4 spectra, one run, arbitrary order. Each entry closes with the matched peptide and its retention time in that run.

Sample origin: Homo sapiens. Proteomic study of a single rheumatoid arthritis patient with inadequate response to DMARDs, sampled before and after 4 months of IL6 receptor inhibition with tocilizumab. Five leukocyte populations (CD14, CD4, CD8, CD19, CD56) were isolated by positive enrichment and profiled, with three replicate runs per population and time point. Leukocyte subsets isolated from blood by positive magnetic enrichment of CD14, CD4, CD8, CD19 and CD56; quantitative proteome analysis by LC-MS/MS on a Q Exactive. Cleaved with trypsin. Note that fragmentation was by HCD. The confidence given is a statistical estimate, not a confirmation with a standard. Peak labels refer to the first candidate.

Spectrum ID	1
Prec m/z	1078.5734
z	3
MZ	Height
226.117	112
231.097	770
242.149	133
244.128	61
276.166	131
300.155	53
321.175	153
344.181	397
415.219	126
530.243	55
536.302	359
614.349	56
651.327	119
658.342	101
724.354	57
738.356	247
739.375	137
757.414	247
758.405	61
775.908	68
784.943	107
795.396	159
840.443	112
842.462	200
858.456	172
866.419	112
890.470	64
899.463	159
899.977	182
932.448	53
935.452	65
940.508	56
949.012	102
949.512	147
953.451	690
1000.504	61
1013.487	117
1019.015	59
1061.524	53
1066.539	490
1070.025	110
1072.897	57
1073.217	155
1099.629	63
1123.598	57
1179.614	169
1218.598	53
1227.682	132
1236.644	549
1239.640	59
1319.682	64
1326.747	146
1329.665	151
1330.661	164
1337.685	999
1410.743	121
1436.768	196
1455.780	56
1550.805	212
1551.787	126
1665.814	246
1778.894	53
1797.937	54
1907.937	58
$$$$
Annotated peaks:
321.175: y3
536.302: y5
651.327: y6
738.356: y7
866.419: y8
953.451: y9
1066.539: y10
1179.614: y11
1236.644: y12
1337.685: y13
1436.768: y14
1550.805: y15
775.908: y15++
1665.814: y16
1778.894: y17
1907.937: y18
231.097: b2
344.181: b3
415.219: b4
530.243: b5
658.342: b6
757.414: b7
858.456: b8
1099.629: b10
1227.682: b11
614.349: b11++
1326.747: b12
1455.780: b13
784.943: b14++
842.462: b15++
1797.937: b16
949.012: b17++
935.452: y9-H2O
1319.682: y13-H2O
840.443: b8-H2O
890.470: b16-H2O++
940.508: b17-NH3++
1072.897: precursor-NH3+++
242.149: int(LQ)
244.128: int(DK)
300.155: int(LAD)
949.512: b17++ 13C
Putative peptide: TELADKVTKLQVELDNVTGLLSQSDSKSSK, 99%
Retention time: 79.1 min

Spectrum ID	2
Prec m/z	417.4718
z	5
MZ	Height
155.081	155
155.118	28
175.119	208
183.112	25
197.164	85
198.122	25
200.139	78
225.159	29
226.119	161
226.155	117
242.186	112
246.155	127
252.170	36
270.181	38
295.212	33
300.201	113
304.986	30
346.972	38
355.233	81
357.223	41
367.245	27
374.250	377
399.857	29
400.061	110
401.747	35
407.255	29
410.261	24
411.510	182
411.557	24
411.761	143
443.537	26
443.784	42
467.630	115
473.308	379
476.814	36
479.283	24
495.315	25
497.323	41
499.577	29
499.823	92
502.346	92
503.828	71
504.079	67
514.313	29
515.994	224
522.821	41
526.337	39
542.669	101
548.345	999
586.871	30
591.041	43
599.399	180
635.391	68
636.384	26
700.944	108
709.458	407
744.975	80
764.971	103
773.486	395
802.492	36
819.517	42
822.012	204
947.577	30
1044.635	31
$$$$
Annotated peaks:
175.119: y1
246.155: y2
374.250: y3
502.346: y4
599.399: y5
300.201: y5++
357.223: y6++
526.337: y9++
709.458: y12++
473.308: y12+++
744.975: y13++
773.486: y14++
515.994: y14+++
822.012: y15++
548.345: y15+++
591.041: y16+++
200.139: b2
700.944: y12-NH3++
764.971: y14-NH3++
183.112: b2-NH3
295.212: b3-H2O
155.081: int(PG)
226.119: int(PGA)
226.155: int(KP)
242.186: int(KL)
367.245: int(PLR)
Putative peptide: AKLKPGAPLRPKLNPKKAR, 99%
Retention time: 19.3 min

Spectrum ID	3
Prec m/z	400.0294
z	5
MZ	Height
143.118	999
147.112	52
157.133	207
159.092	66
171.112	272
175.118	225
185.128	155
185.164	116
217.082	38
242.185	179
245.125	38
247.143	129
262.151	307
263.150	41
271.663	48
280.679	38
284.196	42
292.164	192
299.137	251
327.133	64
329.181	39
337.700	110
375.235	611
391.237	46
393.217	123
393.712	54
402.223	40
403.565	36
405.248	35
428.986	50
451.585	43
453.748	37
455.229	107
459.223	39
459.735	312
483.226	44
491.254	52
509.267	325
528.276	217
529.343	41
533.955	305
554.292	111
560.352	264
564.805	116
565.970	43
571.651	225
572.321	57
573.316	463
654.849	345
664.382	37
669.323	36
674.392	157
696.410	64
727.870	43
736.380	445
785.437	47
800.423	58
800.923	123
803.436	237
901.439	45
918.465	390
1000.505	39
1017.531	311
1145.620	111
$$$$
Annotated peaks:
175.118: y1
262.151: y2
375.235: y3
560.352: y5
280.679: y5++
674.392: y6
337.700: y6++
803.436: y7
402.223: y7++
918.465: y8
459.735: y8++
1017.531: y9
509.267: y9++
1145.620: y10
573.316: y10++
654.849: y11++
736.380: y12++
491.254: y12+++
800.423: y13++
533.955: y13+++
571.651: y14+++
185.128: b2
284.196: b3
245.125: y2-NH3
393.217: y7-H2O++
393.712: y7-NH3++
901.439: y8-NH3
1000.505: y9-NH3
564.805: y10-NH3++
727.870: y12-NH3++
157.133: a2
143.118: int(AV-CO)
171.112: int(AV)
242.185: int(LK)
292.164: int(KY)
299.137: int(YY-CO)
327.133: int(YY)
391.237: int(YKV)
405.248: int(LKY)
455.229: int(KYY)
Putative peptide: LAVLKYYKVDENGKISR, 99%
Retention time: 33.6 min

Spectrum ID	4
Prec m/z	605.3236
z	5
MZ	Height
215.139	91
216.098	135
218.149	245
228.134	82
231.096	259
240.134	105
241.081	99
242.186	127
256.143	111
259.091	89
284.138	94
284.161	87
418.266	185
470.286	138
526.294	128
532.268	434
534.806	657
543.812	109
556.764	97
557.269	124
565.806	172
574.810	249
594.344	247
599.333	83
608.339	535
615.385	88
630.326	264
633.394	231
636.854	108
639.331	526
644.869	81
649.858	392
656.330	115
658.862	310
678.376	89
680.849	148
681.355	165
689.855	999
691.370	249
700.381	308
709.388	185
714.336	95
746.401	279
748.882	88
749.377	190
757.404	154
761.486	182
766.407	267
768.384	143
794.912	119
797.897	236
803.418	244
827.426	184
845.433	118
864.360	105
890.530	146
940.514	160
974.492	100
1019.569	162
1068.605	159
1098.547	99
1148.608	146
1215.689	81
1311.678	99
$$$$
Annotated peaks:
218.149: y2
418.266: y4
633.394: y6
761.486: y7
890.530: y8
1019.569: y9
1148.608: y10
574.810: y10++
639.331: y11++
689.855: y12++
746.401: y13++
803.418: y14++
242.186: b2
599.333: b5
470.286: b8++
1068.605: b9
534.806: b9++
608.339: b10++
658.862: b11++
709.388: b12++
766.407: b13++
615.385: y6-H2O
565.806: y10-H2O++
630.326: y11-H2O++
680.849: y12-H2O++
794.912: y14-NH3++
845.433: y15-NH3++
526.294: b9-NH3++
649.858: b11-H2O++
700.381: b12-H2O++
757.404: b13-H2O++
215.139: int(LT)
216.098: int(TN)
228.134: int(NL)
231.096: int(TE)
241.081: int(EE-H2O)
259.091: int(EE)
681.355: y12-H2O++ 13C
Putative peptide: KLLEDRIAEFTTNLTEEEEKSKSLAK, 99%
Retention time: 61.8 min